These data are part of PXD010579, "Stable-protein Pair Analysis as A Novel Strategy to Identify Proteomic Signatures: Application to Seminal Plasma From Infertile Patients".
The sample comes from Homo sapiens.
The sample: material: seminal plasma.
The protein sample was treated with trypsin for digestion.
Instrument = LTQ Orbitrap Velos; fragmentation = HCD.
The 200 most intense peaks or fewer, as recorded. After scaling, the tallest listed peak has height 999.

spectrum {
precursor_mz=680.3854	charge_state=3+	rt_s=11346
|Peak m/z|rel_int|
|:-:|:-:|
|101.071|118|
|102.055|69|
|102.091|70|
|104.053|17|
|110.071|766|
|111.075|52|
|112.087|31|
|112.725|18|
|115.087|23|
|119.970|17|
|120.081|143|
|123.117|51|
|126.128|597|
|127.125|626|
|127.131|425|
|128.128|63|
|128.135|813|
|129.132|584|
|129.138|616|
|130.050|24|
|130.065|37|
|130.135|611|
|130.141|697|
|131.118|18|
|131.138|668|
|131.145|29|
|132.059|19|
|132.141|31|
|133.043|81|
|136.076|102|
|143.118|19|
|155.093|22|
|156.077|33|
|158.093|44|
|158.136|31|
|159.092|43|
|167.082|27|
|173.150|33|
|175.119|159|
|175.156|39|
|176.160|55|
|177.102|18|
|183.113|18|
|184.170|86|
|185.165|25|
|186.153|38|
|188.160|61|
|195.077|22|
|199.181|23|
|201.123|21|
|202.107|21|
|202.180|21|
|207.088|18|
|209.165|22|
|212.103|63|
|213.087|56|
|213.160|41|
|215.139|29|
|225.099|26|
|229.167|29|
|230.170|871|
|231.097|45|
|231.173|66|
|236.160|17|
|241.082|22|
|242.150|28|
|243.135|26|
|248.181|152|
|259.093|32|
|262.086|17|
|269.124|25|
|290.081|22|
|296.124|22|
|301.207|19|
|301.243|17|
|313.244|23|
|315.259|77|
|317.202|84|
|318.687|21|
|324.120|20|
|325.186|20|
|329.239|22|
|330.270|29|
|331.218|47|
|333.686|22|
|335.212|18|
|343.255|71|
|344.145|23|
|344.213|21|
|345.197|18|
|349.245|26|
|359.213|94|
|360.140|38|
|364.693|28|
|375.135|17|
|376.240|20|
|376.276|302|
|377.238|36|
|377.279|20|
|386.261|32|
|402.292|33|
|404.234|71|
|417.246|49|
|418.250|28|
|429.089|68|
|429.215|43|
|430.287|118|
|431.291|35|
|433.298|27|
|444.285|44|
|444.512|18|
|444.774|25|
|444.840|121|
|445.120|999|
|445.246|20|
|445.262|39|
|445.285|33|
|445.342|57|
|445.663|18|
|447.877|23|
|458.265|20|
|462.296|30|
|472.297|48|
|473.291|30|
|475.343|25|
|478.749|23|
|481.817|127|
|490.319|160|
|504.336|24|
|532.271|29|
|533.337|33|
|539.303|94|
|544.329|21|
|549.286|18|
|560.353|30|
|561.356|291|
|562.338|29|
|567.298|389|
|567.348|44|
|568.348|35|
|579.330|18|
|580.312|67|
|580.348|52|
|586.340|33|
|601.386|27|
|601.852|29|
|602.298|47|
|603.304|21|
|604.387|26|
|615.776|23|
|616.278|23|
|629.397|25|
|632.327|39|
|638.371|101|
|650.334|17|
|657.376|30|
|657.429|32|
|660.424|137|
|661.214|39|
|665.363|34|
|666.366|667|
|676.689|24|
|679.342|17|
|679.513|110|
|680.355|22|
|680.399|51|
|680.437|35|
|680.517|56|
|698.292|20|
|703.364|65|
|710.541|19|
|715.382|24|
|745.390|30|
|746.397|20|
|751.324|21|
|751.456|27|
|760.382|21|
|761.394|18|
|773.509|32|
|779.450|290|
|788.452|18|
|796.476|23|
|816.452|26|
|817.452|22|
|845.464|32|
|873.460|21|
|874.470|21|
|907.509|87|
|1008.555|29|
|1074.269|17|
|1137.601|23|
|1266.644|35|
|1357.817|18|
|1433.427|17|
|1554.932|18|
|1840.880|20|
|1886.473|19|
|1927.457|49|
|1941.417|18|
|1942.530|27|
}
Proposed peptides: {"(+229.16)-SSYVLQTEELVANK(+229.16)": "99%"}
Mods: a TMT 6/10/11-plex tag on the N-terminus and a TMT 6/10/11-plex tag on K14
Calculated monoisotopic mass: 2038.1352 Da
Matched intensity: 57%
Cleavages seen: 13 of 13
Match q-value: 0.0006
Source protein: Semenogelin-1 (SEMG1, P04279)
Measured neutral mass: 2038.134 Da
Cleavage: one end was not made by the enzyme
Peaks accounted for: y1 (376.276); y2 (490.319); y3 (561.356); y4 (660.424); y5 (773.509); b1 (317.202); b2 (404.234); b3 (567.298); b4 (666.366); b5 (779.450); b6 (907.509); b7 (1008.555); b8 (1137.601); b9 (1266.644); y2-17 (473.291); y3-17 (544.329); b3-18 (549.286); a2 (376.240); a3 (539.303); a4 (638.371); a5 (751.456); int(TEE) (360.140); imm Q (101.071); imm E (102.055); imm Y (136.076); whole tag (230.170); reporter (126.128); reporter (127.125); reporter (127.131); reporter (128.128); reporter (128.135); reporter (129.132); reporter (129.138); reporter (130.135); reporter (130.141); reporter (131.138); reporter (131.145); reporter isotope (132.141); whole tag isotope (231.173); y1 isotope (377.279)